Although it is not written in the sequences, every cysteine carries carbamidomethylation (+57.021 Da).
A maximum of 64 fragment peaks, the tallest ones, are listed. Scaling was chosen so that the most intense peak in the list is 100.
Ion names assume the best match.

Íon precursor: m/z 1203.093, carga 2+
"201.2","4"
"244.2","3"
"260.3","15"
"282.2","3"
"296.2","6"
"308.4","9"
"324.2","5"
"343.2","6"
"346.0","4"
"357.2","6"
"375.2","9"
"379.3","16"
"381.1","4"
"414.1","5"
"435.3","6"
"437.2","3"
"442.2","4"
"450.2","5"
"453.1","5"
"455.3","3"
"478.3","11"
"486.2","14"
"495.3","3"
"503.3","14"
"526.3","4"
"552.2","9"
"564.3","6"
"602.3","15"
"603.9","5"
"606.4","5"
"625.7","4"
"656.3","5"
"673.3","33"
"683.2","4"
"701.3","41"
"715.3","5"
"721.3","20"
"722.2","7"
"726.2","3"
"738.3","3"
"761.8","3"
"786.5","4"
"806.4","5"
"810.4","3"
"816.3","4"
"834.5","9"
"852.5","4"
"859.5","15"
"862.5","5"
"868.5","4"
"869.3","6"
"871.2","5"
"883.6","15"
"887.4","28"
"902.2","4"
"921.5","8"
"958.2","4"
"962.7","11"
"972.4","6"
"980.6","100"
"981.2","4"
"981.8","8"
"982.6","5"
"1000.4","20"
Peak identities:
260.3,y2
346.0,b3-18
357.2,y3-18
375.2,y3
435.3,b4
486.2,y4-17
503.3,y4
564.3,b5
602.3,y5
656.3,y6-17
673.3,y6
701.3,b6
786.5,y7
859.5,a7
869.3,b7-18
883.6,y8
887.4,b7
921.5,y15^2
972.4,a8
980.6,y9
1000.4,b8
Candidate sequences:
1. FSEAEHWLDYFPPLAVQDLK - 99%
Mods: none | Molecular formula: C115H161N25O32 | Calculated monoisotopic mass: 2404.1739 Da | Cleavages seen: 13 of 19 | From protein: Leucine--tRNA ligase, cytoplasmic (Lars1, Q8BMJ2) | Position in protein: 176-195 | Protein's organism: Mus musculus | Precursor neutral mass: 2404.171 Da

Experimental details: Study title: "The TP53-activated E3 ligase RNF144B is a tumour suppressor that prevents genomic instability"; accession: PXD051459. The sample under study is from Mus musculus. Peptides were produced with trypsin as the protease. Spectra were acquired by HCD fragmentation; the instrument was Orbitrap Eclipse. Fragment m/z values are accurate only to about 0.5.